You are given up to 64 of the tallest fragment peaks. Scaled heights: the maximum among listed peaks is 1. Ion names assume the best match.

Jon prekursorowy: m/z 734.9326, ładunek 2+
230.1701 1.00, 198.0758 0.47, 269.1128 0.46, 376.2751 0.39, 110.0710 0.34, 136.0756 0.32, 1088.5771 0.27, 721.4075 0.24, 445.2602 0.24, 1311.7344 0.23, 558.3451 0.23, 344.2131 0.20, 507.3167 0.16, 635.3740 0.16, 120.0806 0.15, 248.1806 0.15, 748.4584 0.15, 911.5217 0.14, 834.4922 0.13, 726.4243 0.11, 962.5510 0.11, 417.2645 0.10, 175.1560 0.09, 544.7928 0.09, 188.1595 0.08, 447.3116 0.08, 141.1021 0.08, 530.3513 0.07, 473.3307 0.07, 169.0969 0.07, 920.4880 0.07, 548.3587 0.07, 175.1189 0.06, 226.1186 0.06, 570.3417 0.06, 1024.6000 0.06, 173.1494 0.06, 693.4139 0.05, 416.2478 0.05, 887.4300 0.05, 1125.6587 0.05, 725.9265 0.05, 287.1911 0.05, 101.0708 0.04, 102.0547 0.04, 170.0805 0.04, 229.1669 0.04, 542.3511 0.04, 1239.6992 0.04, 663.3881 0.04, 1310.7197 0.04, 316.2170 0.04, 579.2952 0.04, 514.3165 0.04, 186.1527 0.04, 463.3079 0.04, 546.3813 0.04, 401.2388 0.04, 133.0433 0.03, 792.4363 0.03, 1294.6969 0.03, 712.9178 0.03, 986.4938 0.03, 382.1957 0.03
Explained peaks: 376.2751 (y1) | 507.3167 (y2) | 635.3740 (y3) | 748.4584 (y4) | 911.5217 (y5) | 1024.6000 (y6) | 1125.6587 (y7) | 344.2131 (b1) | 445.2602 (b2) | 558.3451 (b3) | 721.4075 (b4) | 834.4922 (b5) | 962.5510 (b6) | 316.2170 (a1) | 417.2645 (a2) | 530.3513 (a3) | 693.4139 (a4) | 725.9265 (parent-H2O++) | 726.4243 (parent-NH3++) | 101.0708 (immonium Q) | 136.0756 (immonium Y) | 230.1701 (whole tag)
Matches:
- [TMT6plex]-NTLYLQMK[TMT6plex] 0.99
Elemental formula: C61[13C]8H115N13[15N]2O17S | Calculated monoisotopic mass: 1467.8525 Da | Error: -1.3 ppm | Bonds covered: 7 of 7 | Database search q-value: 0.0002 | Observed mass: 1467.851 Da | Order not fixed by the main ion series: none

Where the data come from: The sample originates from Canis lupus. Conditions of this sample: material: serum. enzyme=trypsin. The spectra were recorded on Q Exactive.